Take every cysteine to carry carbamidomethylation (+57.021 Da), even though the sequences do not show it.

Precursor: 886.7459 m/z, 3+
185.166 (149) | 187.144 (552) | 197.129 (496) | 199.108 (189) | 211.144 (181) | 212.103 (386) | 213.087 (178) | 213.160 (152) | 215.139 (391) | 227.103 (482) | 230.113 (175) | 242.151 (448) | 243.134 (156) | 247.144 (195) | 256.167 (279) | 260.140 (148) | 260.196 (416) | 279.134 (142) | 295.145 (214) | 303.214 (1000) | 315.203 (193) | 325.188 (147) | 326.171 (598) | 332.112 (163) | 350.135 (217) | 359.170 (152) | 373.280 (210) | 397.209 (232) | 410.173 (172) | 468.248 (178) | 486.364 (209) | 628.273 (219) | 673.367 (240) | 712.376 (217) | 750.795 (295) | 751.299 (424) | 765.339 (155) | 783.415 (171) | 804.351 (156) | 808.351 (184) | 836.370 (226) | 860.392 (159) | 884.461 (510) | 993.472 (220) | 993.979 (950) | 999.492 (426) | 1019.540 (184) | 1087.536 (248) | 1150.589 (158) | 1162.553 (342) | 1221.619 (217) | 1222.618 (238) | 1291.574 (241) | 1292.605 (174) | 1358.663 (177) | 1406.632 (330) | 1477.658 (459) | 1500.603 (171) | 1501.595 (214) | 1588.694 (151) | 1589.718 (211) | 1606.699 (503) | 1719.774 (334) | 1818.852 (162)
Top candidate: LTESDFFVIEADEYDTAFFDKR
Confidence in the match: confident
Modifications: none
Formula: C122H172N26O41
Mass error: -0.5 ppm
Bonds covered: 12 of 21
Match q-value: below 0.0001
Protein: UDP-N-acetylmuramate--L-alanyl-gamma-D-glutamyl-meso-2,6-diaminoheptandioate ligase (mpl, Q1LIU4)
Measured neutral mass: 2657.216 Da
What each peak is:
- a2, 187.14
- b2-H2O, 197.13
- b2, 215.14
- y2, 303.21
- b3-H2O, 326.17
- internal-SDF, 350.14
- internal-DFF, 410.17
- y5, 712.38
- y6, 783.42
- y14^2+, 860.39
- y7, 884.46
- y8, 999.49
- y9, 1162.55
- y11, 1406.63
- y12, 1477.66
- y13-H2O, 1588.69
- y13, 1606.70
- y14, 1719.77
- y15, 1818.85
Looks chimeric with: AAIQTWPEVAACHAMTGEMDLLLK, charge 3, m/z 886.10; its peaks: b3 256.17, y2 260.20, y3 373.28, y4 486.36, y9 1019.54, y10 1150.59, y11 1221.62

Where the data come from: Origin (species): Cupriavidus metallidurans CH34. Experimental condition: medium: Tris-buffered mineral salt medium with sodium gluconate. Digestion protease: trypsin. Instrument = Orbitrap Exploris 480; fragmentation = HCD.